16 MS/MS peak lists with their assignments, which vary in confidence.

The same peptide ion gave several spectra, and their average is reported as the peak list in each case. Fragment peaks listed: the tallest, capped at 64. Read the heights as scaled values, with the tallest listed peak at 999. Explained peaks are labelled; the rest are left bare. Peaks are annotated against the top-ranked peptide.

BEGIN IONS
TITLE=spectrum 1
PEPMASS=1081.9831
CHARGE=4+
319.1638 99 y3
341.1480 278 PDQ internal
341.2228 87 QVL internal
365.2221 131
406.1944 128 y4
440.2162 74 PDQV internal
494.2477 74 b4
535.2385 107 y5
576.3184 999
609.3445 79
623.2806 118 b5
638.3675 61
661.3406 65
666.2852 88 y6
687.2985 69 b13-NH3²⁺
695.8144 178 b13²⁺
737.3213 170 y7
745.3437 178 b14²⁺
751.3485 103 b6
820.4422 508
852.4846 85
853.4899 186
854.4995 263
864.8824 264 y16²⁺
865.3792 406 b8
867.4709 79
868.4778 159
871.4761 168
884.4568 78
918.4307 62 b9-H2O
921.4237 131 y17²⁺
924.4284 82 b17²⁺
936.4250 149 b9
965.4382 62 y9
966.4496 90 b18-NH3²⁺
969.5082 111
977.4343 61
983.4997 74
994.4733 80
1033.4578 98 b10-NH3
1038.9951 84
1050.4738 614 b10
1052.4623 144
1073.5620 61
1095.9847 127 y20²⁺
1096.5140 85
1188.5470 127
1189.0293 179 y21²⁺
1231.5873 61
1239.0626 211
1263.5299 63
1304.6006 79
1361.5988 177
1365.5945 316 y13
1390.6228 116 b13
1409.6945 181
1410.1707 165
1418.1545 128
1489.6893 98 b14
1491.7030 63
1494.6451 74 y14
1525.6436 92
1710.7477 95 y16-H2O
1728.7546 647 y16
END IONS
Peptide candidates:
#1 KMYAEQGGANPDQVLNMTWN[Deamidated]YAIPHEPSSEEVAMESN[Deamidated]GK 0.60
#2 KMYAEQGGANPDQVLN[Deamidated]MTWNYAIPHEPSSEEVAMESN[Deamidated]GK 0.35

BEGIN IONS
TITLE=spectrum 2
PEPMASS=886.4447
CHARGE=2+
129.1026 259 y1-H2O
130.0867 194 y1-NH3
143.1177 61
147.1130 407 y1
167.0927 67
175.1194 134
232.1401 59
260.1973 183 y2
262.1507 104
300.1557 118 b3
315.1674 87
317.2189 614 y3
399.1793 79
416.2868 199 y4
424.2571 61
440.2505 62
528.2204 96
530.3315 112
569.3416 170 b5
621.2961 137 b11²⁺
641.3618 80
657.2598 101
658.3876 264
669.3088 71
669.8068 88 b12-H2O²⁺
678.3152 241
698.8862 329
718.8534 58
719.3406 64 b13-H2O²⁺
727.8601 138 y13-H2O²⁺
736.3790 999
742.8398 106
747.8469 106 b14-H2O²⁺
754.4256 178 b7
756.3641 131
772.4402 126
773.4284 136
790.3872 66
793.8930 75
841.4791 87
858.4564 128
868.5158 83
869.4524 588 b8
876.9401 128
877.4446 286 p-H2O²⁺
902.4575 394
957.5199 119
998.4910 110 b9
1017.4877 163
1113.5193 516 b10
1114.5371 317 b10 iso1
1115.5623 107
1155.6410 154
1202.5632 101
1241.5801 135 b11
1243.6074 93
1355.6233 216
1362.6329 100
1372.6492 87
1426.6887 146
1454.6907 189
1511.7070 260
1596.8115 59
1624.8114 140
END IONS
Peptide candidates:
#1 LADLRGQN[Deamidated]EDQN[Deamidated]VGIK 0.99
Formula: C73H122N22O29 | Bond coverage: 11 of 15

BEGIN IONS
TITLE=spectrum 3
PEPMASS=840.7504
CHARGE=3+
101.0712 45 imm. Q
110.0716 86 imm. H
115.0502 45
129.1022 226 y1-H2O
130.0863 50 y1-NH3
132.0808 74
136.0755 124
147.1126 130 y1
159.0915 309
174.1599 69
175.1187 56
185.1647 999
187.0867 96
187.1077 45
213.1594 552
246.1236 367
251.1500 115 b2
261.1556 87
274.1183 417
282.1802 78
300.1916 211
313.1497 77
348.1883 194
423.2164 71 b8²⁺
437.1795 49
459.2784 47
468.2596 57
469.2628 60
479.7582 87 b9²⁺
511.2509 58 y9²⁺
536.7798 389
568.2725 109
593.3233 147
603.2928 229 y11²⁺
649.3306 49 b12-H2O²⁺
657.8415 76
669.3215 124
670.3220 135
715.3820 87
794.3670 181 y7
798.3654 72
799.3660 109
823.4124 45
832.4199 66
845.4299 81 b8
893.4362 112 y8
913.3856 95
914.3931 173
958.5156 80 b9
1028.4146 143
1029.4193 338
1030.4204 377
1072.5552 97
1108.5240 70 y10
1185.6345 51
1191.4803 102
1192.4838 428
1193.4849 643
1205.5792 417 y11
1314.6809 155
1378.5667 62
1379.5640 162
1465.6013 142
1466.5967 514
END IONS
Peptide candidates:
#1 LHGAHTVELN[Deamidated]LEPSQVGNEFAEK 0.80
#2 LHGAHTVELNLEPSQ[Deamidated]VGNEFAEK 0.05

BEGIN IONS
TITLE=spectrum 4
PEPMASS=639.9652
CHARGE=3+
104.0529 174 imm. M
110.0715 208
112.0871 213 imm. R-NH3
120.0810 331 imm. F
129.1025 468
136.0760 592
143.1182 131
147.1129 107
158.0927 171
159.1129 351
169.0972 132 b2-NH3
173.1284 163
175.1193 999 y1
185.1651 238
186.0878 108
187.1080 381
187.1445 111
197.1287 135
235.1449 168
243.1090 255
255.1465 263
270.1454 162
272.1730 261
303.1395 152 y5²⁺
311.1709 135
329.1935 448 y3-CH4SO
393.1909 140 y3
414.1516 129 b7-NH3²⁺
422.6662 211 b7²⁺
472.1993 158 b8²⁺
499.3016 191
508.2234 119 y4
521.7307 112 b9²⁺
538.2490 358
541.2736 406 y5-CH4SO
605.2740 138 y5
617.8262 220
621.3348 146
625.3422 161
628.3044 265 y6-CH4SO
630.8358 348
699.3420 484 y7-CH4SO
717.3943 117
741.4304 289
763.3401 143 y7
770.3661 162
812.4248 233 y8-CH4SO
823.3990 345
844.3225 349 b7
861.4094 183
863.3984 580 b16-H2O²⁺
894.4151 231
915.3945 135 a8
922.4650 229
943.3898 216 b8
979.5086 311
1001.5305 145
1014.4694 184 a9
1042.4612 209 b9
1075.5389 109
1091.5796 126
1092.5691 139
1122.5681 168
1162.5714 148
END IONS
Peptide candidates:
#1 KGEMNFDVVIASPDAM[Oxidation]R + a sodium ion in place of a proton (+21.982 Da) (site open) 0.99

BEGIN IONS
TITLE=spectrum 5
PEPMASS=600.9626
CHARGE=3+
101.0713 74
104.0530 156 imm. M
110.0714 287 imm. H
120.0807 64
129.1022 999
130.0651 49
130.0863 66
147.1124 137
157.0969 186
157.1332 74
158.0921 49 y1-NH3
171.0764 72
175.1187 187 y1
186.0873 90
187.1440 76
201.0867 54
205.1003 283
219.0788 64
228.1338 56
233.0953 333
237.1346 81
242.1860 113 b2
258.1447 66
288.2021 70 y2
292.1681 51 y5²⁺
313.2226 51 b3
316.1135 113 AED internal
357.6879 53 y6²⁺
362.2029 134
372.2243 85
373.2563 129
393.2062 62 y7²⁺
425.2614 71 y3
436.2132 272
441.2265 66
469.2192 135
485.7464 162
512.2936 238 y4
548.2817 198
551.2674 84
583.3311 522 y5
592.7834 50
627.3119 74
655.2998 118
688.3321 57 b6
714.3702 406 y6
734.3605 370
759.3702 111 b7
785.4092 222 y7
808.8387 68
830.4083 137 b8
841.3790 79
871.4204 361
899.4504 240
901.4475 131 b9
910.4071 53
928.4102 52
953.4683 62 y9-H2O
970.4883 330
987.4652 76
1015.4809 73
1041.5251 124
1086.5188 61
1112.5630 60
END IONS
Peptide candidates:
#1 LKAEDMAAAN[Deamidated]AMASHLR 0.98
Formula: C74H125N23O25S2 | Bond coverage: 13 of 16

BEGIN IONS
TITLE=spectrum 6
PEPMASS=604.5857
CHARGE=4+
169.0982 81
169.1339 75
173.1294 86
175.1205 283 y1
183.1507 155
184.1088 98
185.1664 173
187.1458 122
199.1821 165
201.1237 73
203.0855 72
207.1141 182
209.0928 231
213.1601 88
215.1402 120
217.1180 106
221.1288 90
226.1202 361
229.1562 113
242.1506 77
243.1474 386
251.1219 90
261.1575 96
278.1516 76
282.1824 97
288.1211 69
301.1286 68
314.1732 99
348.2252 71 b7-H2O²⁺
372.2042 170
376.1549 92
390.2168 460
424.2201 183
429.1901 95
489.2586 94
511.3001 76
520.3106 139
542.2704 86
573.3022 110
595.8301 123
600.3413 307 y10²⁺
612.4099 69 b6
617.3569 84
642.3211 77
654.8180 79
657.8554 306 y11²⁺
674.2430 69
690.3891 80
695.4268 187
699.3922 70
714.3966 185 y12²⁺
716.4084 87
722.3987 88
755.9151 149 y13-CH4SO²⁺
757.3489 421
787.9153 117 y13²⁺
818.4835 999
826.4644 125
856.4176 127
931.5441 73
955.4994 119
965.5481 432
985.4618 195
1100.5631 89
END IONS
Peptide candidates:
#1 KVVITATQM[Oxidation]LDSMIKNPRPTR 0.90
Formula: C103H183N31O31S2 | Bond coverage: 6 of 20

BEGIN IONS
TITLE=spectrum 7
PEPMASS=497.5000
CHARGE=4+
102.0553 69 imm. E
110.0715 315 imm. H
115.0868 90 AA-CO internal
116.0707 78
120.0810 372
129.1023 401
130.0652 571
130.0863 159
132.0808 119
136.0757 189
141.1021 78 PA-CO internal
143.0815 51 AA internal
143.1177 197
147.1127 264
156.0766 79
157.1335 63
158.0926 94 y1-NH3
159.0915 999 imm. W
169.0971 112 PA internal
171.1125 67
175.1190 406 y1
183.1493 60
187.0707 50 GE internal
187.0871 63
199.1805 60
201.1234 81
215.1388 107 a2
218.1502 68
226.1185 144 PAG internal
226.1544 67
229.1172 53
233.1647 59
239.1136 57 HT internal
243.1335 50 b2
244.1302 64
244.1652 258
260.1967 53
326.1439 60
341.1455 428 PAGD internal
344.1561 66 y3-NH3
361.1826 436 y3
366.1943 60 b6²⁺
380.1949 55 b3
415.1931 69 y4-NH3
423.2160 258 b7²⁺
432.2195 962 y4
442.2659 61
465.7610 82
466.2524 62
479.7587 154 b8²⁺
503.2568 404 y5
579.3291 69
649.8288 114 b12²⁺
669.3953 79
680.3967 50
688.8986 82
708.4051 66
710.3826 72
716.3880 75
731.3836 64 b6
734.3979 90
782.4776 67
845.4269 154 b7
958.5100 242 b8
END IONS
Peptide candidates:
#1 LEHTLHNLPAGDWAAGER 0.99
Formula: C87H131N27O27 | Bond coverage: 10 of 17

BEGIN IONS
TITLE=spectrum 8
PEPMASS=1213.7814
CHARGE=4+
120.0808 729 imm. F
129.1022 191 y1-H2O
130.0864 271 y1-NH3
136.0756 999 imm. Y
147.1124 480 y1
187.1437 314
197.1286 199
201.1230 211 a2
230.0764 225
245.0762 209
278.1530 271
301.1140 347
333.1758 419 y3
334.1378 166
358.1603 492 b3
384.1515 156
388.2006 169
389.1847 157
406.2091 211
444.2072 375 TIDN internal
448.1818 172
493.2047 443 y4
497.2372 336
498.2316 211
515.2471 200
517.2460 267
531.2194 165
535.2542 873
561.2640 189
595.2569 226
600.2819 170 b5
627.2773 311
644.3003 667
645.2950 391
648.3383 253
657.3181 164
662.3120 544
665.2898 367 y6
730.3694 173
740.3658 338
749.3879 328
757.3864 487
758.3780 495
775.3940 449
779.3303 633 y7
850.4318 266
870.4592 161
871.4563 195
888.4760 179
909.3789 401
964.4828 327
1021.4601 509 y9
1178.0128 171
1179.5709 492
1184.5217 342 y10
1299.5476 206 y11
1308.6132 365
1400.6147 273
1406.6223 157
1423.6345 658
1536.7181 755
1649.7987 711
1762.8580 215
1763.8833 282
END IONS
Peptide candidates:
#1 LDELEGQPIGHFN[Deamidated]GTC[Carbamidomethyl]IDDQDITIDNYEFTTDYLENATC[Carbamidomethyl]GEK 0.55
#2 LDELEGQPIGHFNGTC[Carbamidomethyl]IDDQDITIDN[Deamidated]YEFTTDYLENATC[Carbamidomethyl]GEK 0.35

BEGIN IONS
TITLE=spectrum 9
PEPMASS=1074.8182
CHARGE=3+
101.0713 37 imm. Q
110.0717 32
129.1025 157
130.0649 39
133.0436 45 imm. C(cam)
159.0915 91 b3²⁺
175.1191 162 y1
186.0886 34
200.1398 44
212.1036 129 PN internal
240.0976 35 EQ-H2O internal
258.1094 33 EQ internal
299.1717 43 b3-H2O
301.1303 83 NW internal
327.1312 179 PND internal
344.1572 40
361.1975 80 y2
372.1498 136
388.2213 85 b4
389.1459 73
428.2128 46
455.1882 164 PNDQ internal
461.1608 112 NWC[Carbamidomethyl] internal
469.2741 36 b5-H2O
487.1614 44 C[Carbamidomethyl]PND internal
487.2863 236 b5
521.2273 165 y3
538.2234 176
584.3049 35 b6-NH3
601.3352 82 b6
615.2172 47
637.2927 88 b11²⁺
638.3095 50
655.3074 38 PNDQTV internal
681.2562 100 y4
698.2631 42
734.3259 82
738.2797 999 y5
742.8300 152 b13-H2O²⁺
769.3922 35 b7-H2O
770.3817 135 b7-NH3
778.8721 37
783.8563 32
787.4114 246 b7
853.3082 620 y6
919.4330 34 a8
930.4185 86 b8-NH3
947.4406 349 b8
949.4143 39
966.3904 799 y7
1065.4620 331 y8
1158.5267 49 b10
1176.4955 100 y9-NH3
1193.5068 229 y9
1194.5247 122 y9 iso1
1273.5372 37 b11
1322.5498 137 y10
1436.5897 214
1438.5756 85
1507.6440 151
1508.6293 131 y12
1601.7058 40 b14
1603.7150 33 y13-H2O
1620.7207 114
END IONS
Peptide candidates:
#1 KTSAVNWC[Carbamidomethyl]PNDQTVLAN[Deamidated]EQVIDGC[Carbamidomethyl]C[Carbamidomethyl]WR 0.70
#2 KTSAVNWC[Carbamidomethyl]PN[Deamidated]DQTVLANEQVIDGC[Carbamidomethyl]C[Carbamidomethyl]WR 0.25
#3 KTSAVNWC[Carbamidomethyl]PNDQ[Deamidated]TVLANEQVIDGC[Carbamidomethyl]C[Carbamidomethyl]WR 0.05

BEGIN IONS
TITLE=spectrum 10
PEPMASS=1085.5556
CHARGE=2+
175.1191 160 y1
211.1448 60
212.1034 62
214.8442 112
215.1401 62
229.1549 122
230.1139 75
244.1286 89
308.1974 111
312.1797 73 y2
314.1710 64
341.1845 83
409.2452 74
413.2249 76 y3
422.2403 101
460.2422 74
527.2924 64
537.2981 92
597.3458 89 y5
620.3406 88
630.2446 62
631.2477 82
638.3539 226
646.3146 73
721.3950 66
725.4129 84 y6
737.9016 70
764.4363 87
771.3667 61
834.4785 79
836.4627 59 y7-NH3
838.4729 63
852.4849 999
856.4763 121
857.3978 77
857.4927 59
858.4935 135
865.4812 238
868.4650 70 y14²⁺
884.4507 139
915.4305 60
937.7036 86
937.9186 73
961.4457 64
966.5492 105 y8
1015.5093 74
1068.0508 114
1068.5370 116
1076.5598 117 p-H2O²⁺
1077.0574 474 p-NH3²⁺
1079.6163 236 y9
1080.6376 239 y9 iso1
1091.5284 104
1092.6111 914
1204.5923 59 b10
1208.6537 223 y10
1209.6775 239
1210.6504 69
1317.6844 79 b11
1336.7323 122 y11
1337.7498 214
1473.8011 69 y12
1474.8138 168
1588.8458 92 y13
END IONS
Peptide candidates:
#1 LGYTFN[Deamidated]HQELLQQALTHR 0.98
Formula: C97H148N28O29 | Bond coverage: 13 of 17

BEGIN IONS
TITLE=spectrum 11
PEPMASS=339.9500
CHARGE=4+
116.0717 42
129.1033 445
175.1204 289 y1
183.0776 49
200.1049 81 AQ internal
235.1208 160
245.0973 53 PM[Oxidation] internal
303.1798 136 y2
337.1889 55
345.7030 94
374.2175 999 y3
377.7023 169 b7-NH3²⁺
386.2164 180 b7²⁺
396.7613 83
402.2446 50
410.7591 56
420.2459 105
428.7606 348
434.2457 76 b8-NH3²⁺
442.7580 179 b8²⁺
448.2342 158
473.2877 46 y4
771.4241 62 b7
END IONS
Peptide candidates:
#1 KGKVPM[Oxidation]NIVAQR 0.90
Formula: C58H105N19O16S | Bond coverage: 5 of 11

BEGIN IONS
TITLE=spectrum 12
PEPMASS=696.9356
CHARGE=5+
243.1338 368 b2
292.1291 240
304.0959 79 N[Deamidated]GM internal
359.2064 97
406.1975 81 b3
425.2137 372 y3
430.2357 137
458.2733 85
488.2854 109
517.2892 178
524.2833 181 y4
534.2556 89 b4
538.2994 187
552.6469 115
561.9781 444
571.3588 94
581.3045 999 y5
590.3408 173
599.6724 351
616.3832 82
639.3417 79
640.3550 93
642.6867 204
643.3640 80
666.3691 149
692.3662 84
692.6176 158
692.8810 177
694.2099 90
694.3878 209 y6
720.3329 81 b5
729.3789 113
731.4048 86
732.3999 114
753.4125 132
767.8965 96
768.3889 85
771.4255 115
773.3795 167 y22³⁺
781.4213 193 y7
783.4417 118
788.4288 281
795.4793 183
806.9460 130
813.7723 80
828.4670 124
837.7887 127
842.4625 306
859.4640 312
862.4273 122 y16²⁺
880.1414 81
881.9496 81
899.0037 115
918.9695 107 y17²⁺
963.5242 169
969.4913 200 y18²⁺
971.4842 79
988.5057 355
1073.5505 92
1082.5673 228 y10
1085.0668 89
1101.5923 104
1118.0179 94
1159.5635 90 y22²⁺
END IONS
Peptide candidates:
#1 LEYQWTN[Deamidated]NIGDAHTIGTRPDN[Deamidated]GMLSLGVSYR 0.50
#2 LEYQWTNN[Deamidated]IGDAHTIGTRPDN[Deamidated]GMLSLGVSYR 0.45

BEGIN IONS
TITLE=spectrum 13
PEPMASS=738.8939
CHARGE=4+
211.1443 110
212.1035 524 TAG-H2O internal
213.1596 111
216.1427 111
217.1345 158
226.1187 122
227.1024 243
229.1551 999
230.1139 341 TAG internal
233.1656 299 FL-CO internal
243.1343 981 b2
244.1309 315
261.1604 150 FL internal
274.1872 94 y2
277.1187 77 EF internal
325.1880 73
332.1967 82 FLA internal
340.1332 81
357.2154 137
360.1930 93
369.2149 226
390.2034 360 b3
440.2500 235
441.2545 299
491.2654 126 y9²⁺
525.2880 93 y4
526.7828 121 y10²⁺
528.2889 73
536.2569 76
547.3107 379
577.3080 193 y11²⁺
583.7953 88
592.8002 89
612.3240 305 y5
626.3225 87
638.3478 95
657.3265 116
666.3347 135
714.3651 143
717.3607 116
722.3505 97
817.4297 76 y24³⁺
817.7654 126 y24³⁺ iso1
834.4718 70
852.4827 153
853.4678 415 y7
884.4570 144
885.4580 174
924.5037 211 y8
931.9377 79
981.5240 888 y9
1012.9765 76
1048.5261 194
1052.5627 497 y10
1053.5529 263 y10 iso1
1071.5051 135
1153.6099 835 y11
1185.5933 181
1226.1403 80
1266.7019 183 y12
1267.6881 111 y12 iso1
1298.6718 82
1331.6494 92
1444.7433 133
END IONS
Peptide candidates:
#1 LEFLAADALREGADTLITAGAIQSNHVR 0.90
Formula: C128H210N38O42 | Bond coverage: 12 of 27

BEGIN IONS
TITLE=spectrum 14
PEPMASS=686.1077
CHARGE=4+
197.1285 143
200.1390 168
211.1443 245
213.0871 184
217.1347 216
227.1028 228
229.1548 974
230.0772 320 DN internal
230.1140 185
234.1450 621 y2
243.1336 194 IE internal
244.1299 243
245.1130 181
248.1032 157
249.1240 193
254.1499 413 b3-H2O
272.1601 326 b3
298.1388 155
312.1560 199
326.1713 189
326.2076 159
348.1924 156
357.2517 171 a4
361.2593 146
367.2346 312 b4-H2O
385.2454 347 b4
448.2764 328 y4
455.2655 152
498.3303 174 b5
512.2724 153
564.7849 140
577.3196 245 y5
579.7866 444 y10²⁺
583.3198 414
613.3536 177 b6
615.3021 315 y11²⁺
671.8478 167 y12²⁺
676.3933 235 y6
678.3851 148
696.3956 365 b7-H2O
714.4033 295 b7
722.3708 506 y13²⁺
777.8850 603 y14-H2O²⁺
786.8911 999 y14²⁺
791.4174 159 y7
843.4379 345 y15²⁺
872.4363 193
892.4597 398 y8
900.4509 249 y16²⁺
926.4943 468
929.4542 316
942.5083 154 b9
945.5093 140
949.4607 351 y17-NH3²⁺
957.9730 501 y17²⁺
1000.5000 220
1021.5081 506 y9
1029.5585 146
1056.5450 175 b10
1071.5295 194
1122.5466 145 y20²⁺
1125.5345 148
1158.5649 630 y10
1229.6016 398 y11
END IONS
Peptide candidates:
#1 LASLIDTIDNIETLAHETDVETLSK 0.99
Formula: C118H197N29O45 | Bond coverage: 20 of 24

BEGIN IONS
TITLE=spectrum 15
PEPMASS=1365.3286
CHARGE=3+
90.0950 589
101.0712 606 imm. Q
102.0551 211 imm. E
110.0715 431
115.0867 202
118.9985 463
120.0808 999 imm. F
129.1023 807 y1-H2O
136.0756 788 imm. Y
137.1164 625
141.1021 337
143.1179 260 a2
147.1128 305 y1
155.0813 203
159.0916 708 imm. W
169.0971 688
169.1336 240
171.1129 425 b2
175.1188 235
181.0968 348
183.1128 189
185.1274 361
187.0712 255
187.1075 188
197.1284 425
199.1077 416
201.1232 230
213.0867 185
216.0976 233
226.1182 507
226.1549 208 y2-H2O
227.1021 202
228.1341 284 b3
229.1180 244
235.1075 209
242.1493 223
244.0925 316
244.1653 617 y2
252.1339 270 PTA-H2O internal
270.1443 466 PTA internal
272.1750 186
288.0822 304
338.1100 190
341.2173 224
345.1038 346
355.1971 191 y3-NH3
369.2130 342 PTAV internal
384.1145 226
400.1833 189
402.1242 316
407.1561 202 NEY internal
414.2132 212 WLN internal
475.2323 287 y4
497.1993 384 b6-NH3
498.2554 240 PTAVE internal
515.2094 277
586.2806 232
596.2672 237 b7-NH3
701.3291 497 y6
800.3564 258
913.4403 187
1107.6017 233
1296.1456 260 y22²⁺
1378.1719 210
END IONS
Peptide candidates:
#1 LGGNGDVWLNANEYPTAVEFQLTQQTLNRYPECQPK 0.60

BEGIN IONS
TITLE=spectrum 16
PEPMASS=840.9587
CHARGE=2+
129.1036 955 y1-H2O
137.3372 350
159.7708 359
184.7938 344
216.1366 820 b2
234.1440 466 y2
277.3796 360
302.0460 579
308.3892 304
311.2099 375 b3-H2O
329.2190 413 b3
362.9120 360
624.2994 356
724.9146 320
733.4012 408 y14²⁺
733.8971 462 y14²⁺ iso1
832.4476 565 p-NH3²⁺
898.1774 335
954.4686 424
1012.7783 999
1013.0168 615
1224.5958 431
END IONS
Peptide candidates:
#1 KSLPSPAHC[Carbamidomethyl]VGVITSK 0.60

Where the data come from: The origin of the sample is Escherichia coli. Fragmented using HCD.